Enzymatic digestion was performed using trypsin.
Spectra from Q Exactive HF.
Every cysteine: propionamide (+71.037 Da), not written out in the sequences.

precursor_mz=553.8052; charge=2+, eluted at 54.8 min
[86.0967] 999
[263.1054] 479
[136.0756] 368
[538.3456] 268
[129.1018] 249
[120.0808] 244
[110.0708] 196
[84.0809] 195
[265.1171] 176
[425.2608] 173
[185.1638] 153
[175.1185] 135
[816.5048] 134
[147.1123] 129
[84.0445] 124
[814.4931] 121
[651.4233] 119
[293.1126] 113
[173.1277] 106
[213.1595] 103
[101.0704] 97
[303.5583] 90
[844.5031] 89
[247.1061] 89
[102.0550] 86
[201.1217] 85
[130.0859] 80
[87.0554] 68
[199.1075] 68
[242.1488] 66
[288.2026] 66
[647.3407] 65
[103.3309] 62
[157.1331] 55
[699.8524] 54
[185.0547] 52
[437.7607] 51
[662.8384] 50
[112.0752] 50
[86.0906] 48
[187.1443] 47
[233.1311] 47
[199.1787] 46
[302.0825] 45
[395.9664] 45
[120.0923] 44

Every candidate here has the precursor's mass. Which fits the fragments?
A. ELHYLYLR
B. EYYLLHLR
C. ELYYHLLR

Answer: B (EYYLLHLR). Matches (b and y ions) = 2 for A, 7 for B and 3 for C.

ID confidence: 99%
Assigned peaks:
84.04: imm E-H2O
86.10: imm L/I
102.06: a1
110.07: imm H
136.08: imm Y
175.12: y1
265.12: a2
288.20: y2
293.11: b2
425.26: y3
538.35: y4
651.42: y5
814.49: y6